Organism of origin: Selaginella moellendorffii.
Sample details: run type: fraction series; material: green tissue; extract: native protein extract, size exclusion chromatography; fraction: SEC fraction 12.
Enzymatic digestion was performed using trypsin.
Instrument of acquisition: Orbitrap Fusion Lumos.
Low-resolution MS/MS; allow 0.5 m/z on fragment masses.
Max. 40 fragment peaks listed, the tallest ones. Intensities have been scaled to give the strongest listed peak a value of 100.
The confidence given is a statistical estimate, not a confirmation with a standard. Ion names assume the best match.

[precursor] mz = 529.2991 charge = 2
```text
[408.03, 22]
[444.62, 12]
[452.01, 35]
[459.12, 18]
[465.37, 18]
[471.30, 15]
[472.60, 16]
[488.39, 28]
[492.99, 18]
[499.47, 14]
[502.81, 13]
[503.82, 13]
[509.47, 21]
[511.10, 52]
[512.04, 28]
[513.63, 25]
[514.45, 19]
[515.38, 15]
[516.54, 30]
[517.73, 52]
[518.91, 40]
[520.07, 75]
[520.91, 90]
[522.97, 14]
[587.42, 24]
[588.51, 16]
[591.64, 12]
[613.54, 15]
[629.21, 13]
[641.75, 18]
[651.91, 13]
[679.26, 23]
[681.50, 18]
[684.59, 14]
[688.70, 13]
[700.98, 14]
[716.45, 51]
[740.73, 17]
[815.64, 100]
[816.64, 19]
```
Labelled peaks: 488.39 y4, 587.42 y5, 716.45 y6, 815.64 y7, 471.30 b4, 520.07 precursor-H2O++, 816.64 y7 13C
Peptide candidates:
  LEVEVAELR (prob. 98%)
Monoisotopic mass: 1056.5815 Da | Share of listed intensity explained: 29% | Cleavages seen: 4 of 8 | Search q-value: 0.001 | From protein: ACB domain-containing protein (SELMODRAFT_20979, D8SN17) | Observed mass: 1056.584 Da